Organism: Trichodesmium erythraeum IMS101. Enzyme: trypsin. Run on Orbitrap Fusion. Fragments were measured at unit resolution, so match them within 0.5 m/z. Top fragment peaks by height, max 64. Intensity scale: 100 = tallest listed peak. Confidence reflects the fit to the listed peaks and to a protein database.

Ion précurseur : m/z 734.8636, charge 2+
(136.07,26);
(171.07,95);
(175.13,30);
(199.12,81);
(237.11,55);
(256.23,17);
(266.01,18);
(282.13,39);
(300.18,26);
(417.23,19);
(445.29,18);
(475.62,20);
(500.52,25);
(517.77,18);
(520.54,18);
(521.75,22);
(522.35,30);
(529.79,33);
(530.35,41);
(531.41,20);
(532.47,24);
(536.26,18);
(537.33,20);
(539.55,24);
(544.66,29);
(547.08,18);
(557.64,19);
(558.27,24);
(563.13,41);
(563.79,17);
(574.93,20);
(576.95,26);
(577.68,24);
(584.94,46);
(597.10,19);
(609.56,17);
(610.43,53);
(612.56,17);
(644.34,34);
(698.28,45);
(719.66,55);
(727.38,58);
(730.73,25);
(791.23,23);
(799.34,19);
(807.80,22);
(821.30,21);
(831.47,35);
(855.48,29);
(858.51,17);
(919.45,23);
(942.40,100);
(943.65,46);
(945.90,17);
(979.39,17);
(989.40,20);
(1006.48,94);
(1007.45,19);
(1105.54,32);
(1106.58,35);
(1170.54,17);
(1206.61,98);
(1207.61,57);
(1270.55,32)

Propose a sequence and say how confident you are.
{"VVTYSQM[Oxidation]NQQVR": 0.99}

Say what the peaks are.
a2+ = 171.07 | y8+ = 1006.48 | b2+ = 199.12 | y4+ = 530.35 | b3-H2O+ = 282.13 | y5+ = 644.34 | y10+ = 1270.55 | a5+ = 522.35 | y1+ = 175.13 | imm(Y) = 136.07 | b3+ = 300.18 | y7+ = 919.45 | y8-NH3+ = 989.40 | y8+ M+1 = 1007.45 | b4-H2O+ = 445.29 | y2-H2O+ = 256.23